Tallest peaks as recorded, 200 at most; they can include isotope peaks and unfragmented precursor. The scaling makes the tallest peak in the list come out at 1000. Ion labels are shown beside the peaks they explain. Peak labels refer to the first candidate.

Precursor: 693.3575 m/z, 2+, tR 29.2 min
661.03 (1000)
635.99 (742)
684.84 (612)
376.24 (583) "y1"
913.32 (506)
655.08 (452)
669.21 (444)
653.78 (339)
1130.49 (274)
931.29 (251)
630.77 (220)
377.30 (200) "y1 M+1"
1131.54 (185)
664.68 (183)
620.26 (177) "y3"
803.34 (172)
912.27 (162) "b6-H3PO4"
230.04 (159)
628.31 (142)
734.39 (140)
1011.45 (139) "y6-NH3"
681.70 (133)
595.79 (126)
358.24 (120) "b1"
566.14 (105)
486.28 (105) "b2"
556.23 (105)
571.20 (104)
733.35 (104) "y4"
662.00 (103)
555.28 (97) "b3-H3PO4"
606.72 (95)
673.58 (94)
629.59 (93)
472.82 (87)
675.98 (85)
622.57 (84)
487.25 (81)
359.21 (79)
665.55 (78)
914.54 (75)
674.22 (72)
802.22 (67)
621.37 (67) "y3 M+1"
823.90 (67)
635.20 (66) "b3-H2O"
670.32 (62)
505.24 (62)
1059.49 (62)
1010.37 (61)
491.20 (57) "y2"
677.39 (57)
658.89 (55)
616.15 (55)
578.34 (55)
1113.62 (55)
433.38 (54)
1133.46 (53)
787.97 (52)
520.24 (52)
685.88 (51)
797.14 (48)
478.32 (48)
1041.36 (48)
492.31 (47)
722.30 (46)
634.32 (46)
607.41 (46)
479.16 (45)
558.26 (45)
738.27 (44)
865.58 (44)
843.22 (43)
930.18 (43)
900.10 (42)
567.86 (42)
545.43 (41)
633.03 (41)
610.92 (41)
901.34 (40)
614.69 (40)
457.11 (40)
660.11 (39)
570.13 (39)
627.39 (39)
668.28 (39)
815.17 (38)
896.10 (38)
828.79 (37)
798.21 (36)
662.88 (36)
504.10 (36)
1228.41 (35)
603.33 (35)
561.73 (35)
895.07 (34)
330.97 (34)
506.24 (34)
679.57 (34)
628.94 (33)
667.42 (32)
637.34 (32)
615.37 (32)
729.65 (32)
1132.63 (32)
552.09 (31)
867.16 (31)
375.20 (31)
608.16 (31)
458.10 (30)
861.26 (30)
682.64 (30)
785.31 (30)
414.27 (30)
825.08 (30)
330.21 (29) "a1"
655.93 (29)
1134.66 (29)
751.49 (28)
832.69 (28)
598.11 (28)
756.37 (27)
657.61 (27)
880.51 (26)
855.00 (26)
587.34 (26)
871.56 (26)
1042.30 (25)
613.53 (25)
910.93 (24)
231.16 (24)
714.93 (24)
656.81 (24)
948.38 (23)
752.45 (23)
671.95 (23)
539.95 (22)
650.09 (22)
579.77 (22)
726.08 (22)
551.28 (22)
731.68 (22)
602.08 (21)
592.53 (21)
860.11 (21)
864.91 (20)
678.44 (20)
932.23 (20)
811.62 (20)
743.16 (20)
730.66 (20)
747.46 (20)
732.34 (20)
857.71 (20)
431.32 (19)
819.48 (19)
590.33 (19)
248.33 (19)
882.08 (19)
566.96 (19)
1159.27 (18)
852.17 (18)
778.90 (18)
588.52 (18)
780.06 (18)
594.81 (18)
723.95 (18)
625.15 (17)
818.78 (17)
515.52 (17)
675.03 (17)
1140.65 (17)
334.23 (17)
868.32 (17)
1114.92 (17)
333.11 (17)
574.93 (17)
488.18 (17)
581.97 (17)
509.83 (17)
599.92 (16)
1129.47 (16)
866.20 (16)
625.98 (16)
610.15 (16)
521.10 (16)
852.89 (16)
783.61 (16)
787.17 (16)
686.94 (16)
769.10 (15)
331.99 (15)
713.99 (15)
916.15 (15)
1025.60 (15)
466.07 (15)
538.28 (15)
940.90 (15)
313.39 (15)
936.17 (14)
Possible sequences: {"[+229.1629]-QQS[+79.9663]IEDK[+229.1629]": 0.99}
Modifications: a TMT 6/10/11-plex tag on the N-terminus, phosphorylation on S3 and a TMT 6/10/11-plex tag on K7
Elemental formula: C50[13C]8H99N12[15N]2O22P
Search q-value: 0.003
Protein: Protein PRRC2B (PRRC2B, Q5JSZ5)
Position in protein: 478-484
Species: Homo sapiens
Observed mass: 1384.700 Da
Order not fixed by the main ion series: none

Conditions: The specimen is from Homo sapiens. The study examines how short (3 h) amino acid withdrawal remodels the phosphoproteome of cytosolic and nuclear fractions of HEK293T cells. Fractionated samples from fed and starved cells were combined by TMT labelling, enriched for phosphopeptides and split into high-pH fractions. Experimental condition: strain: HEK293T; material: cells; extract: phosphopeptide enrichment (Fe-NTA); fraction: 1. Protein cleavage by trypsin. Instrument: Orbitrap Fusion Lumos; fragmentation: CID. Fragment m/z values are accurate only to about 0.5.